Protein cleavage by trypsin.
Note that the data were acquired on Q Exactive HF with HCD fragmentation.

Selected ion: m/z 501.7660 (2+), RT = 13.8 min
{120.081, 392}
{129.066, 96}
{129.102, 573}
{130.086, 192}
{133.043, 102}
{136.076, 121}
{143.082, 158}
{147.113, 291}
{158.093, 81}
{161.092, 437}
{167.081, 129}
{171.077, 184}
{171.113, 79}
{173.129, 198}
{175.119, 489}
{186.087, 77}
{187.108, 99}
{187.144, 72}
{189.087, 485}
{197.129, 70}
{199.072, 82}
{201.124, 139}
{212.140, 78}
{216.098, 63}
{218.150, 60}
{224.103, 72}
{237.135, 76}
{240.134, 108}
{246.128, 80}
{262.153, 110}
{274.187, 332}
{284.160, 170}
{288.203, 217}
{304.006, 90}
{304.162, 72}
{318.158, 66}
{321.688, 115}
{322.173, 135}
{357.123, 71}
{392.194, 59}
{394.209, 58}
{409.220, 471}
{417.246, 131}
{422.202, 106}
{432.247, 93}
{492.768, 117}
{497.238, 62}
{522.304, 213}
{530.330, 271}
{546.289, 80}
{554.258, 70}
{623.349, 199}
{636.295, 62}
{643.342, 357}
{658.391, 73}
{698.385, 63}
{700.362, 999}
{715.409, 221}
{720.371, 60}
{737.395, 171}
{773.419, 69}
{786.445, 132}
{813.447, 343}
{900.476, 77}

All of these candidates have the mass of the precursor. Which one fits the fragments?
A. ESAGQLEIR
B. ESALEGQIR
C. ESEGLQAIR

ESAGQLEIR (A). Ion matches (b and y): 7 for A, 4 for B and 3 for C.

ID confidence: confident
Marked peaks:
| m/z | ion |
|---|---|
| 175.119 | y1 |
| 288.203 | y2 |
| 417.246 | y3 |
| 530.330 | y4 |
| 658.391 | y5 |
| 715.409 | y6 |
| 786.445 | y7 |
| 158.093 | y1-NH3 |
| 698.385 | y6-NH3 |
| 199.072 | b2-H2O |
| 189.087 | a2 |
| 216.098 | int. SAG |